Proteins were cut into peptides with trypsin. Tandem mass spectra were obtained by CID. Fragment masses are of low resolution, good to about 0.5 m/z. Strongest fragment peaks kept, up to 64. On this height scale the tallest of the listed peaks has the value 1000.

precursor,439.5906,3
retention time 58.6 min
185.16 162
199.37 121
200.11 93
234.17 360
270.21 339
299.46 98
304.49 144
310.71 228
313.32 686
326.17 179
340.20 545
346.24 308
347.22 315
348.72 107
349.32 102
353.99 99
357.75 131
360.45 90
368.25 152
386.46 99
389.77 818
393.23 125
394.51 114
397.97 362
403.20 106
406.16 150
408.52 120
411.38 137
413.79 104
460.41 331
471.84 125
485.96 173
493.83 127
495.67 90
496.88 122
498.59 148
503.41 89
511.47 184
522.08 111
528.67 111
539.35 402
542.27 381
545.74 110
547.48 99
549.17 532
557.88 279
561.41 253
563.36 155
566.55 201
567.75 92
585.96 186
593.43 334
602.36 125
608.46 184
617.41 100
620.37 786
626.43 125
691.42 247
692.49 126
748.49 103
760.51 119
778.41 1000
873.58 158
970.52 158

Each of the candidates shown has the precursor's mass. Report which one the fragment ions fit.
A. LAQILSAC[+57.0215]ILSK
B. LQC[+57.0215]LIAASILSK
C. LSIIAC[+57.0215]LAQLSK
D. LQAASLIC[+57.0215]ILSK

Result: A, LAQILSAC[+57.0215]ILSK.

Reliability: 0.99
Fragment assignments: 778.41 -> y7, 389.77 -> y7^2, 620.37 -> y5, 313.32 -> b3, 340.20 -> b7-18^2, 539.35 -> b5, 542.27 -> b10^2, 234.17 -> y2, 460.41 -> y4, 347.22 -> y3, 346.24 -> y6^2, 691.42 -> y6, 310.71 -> y5^2, 585.96 -> b11^2, 485.96 -> b9^2, 185.16 -> b2, 970.52 -> b9, 692.49 -> y6 isotope, 626.43 -> b6, 602.36 -> y11^2 or y5-18, 349.32 -> b7^2